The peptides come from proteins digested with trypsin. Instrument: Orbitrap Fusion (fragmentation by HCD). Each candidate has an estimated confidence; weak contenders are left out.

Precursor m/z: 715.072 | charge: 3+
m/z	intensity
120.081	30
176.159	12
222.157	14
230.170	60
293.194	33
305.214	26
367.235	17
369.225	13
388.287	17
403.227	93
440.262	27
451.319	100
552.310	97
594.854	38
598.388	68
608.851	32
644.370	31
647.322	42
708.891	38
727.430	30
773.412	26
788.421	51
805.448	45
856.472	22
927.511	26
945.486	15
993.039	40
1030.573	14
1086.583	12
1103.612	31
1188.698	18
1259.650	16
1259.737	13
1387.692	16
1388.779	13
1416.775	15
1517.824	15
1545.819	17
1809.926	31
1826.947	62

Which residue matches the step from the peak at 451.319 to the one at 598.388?
Here the gap is 147.069, a match for phenylalanine (F) with its residue mass of 147.068.

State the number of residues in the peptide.
The peptide has 14 residues.

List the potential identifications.
(+304.21)-TGRADIANLAEEFK(+304.21)
Match confidence: 99%

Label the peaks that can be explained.
120.081: immonium F
305.214: cleaved tag
403.227: b5^2
451.319: y1
552.310: b8^2
598.388: y2
608.851: b9^2
644.370: b10^2
708.891: b11^2
727.430: y3
773.412: b12^2
788.421: b5-17
805.448: b5
856.472: y4
927.511: y5
1086.583: b8-17
1103.612: b8
1388.779: a11
1416.775: b11
1517.824: a12
1545.819: b12

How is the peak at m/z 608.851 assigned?
The annotation at m/z 608.851 is b9^2, which stands for the first 9 residues (TGRADIANL), charge 2+.

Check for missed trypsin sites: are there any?
After R3; 1 in total.

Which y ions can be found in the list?
y1, y2, y3, y4 and y5.